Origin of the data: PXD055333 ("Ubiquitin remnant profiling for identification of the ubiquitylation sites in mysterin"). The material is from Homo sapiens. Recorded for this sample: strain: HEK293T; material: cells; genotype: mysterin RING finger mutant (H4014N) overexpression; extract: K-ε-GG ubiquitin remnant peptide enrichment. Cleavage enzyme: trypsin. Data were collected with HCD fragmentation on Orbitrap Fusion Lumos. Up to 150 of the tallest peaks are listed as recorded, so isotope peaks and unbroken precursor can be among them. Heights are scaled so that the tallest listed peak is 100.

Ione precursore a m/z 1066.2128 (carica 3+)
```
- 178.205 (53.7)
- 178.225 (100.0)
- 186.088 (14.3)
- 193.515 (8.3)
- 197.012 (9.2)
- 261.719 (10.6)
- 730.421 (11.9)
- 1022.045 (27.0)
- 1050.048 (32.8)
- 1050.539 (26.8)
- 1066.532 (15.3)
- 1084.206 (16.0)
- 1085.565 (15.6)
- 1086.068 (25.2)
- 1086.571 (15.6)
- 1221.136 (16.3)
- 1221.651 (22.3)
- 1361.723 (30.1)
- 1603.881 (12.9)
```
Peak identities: 730.421 [y5+] | 1361.723 [y10+] | 1050.048 [y18++] | 1085.565 [y19++ +A] | 1221.136 [y22++ +ASL] | 186.088 [b2+ +NA] | 1086.068 [y19++ M+1] | 1086.571 [y19++ M+2]
Peptide candidates:
1. NADIDQVASLAGPGGQVEIEQNFLNNK[GG]LK | 0.50
2. NADIDQVASLAGPGGQVEIEQNFLNNKLK[GG] | 0.10
Measured neutral mass: 3195.617 Da